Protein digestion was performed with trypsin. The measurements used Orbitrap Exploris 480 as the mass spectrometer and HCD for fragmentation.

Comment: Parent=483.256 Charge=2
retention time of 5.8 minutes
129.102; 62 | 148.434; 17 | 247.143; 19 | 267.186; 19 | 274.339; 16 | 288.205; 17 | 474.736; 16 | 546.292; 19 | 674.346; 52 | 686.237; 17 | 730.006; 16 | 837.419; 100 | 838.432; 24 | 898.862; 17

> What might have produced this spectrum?
KYQEELR (near certain, 99%)

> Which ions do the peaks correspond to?
288.205 [y(2)], 546.292 [y(4)], 674.346 [y(5)], 837.419 [y(6)], 474.736 [precursor-17^2+]

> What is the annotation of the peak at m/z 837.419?
The peak at m/z 837.419 is the ion y(6), which here means the last 6 residues (YQEELR), charge 1+.